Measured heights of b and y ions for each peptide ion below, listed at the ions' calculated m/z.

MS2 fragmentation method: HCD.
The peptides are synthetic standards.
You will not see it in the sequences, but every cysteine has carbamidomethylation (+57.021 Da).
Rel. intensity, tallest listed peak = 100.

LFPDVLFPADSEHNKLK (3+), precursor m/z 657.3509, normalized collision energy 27
147.113|7% = y1
260.197|4% = y2
261.160|37% = b2
320.200|3% = y5^2
358.213|1% = b3
384.722|1% = y6^2
388.292|2% = y3
428.238|8% = y7^2
473.239|2% = b4
485.751|1% = y8^2
502.335|3% = y4
521.270|1% = y9^2
569.796|59% = y10^2
572.308|31% = b5
639.394|5% = y5
643.330|48% = y11^2
699.872|31% = y12^2
749.407|28% = y13^2
768.436|1% = y6
806.920|21% = y14^2
855.446|100% = y15^2
928.981|2% = y16^2
970.495|3% = y8
1041.532|3% = y9
1138.585|42% = y10
1285.654|8% = y11
1398.738|2% = y12

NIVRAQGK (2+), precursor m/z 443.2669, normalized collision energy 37
147.113|14% = y1
204.134|16% = y2
228.134|13% = b2
329.703|5% = y6^2
332.193|2% = y3
341.703|1% = b6^2
386.245|9% = y7^2
403.230|6% = y4
483.304|8% = b4
554.341|5% = b5
559.331|15% = y5
658.399|100% = y6
682.399|8% = b6
739.421|7% = b7
771.484|12% = y7

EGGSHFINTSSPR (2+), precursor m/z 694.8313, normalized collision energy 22
175.119|6% = y1
272.172|27% = y2
331.125|5% = b4
359.204|18% = y3
446.236|19% = y4
468.184|55% = b5
529.773|71% = y9^2
547.283|23% = y5
573.289|20% = y10^2
601.799|47% = y11^2
615.252|59% = b6
630.310|83% = y12^2
661.326|77% = y6
728.336|42% = b7
774.410|92% = y7
842.379|24% = b8
921.479|100% = y8
943.427|8% = b9
1030.459|12% = b10
1058.538|11% = y9
1117.491|7% = b11

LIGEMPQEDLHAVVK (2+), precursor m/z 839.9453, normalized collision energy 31
147.113|8% = y1
227.175|20% = b2
246.181|9% = y2
284.197|11% = b3
345.250|5% = y3
413.239|24% = b4
416.287|6% = y4
544.280|5% = b5
553.346|12% = y5
568.309|50% = y10^2
632.306|1% = b11^2
633.829|14% = y11^2
666.430|9% = y6
698.350|1% = y12^2
726.861|9% = y13^2
781.457|7% = y7
783.403|4% = y14^2
910.499|10% = y8
1038.558|7% = y9
1135.611|100% = y10
1266.651|17% = y11
1334.641|2% = b12
1395.694|1% = y12
1433.709|2% = b13
1452.715|19% = y13

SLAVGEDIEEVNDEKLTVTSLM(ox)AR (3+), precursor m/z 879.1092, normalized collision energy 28
175.119|4% = y1
201.123|54% = b2
246.156|1% = y2
272.160|95% = b3
371.229|12% = b4
393.191|2% = y3
428.250|3% = b5
506.276|2% = y4
557.293|3% = b6
568.329|1% = y10^2
593.308|7% = y5
632.850|2% = y11^2
672.320|3% = b7
690.364|1% = y12^2
694.355|20% = y6
747.385|9% = y13^2
785.404|1% = b8
793.424|11% = y7
796.919|9% = y14^2
814.886|1% = b15^2
861.441|15% = y15^2
894.471|18% = y8
925.962|26% = y16^2
982.504|14% = y17^2
1007.555|9% = y9
1040.017|21% = y18^2
1104.539|14% = y19^2
1133.049|100% = y20^2
1135.650|3% = y10
1182.584|28% = y21^2
1218.102|25% = y22^2
1264.693|4% = y11
1371.627|3% = b13
1379.720|3% = y12
1493.763|6% = y13
1592.831|3% = y14

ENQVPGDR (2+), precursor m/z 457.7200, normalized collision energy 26
175.119|5% = y1
222.614|2% = y4^2
244.093|4% = b2
347.167|2% = y3
372.151|12% = b3
444.220|100% = y4
471.220|2% = b4
543.289|13% = y5
671.347|10% = y6

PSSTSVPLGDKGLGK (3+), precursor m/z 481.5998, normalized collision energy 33
147.113|18% = y1
159.113|6% = y3^2
185.092|19% = b2
204.134|12% = y2
272.124|5% = b3
317.218|5% = y3
373.172|9% = b4
374.240|21% = y4
394.237|5% = y8^2
442.764|76% = y9^2
460.204|19% = b5
502.335|27% = y5
559.272|24% = b6
586.338|2% = y12^2
617.362|10% = y6
673.370|5% = y14^2
674.383|85% = y7
787.467|47% = y8
884.520|100% = y9
983.588|2% = y10
1070.620|3% = y11

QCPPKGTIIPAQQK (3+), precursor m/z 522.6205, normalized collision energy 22
147.113|3% = y1
275.171|1% = y2
286.164|34% = y5^2
289.096|16% = b2
342.706|5% = y6^2
403.230|1% = y3
441.729|7% = b8^2
498.271|13% = b9^2
571.320|100% = y5
590.856|2% = y11^2
639.382|67% = y12^2
684.404|8% = y6
719.398|3% = y13^2
769.366|2% = b7
797.488|2% = y7
882.450|4% = b8
955.557|1% = y9
995.534|2% = b9